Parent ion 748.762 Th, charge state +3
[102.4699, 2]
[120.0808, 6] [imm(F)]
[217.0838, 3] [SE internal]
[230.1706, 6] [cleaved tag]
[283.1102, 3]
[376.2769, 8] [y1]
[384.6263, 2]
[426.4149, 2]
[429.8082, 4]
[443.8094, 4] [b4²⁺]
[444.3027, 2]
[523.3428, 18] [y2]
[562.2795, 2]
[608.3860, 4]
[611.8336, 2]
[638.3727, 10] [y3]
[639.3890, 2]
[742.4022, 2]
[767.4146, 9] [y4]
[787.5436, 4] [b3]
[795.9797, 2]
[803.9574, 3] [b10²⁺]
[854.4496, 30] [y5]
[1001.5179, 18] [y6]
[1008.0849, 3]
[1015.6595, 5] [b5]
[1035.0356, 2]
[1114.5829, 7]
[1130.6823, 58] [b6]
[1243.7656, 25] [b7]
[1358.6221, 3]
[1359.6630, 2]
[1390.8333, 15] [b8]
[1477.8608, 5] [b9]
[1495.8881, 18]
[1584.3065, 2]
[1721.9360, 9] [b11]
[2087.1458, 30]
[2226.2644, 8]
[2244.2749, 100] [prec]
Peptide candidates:
1. (+229.16)-K(+229.16)VTVEDLFSEDFK(+229.16), confident, 99%
Formula: C95[13C]12H169N18[15N]3O30; Intensity explained: 76%; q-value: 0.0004; Taxon: Mus musculus; Order not fixed by the main ion series: K1-T3

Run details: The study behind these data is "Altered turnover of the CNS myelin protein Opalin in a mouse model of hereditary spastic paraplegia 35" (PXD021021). The origin of the sample is Mus musculus. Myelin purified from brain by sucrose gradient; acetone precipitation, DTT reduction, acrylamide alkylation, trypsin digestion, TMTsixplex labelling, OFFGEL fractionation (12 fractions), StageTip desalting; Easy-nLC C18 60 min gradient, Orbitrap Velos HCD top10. The sample: material: brain myelin; mixed conditions: wild type and FA2H knockout at 6, 13 and 17 months. Digest: trypsin. The spectra were recorded on LTQ Orbitrap Velos. The peak lists were processed by MaxQuant, which moves fragments of known charge to their 1+ m/z.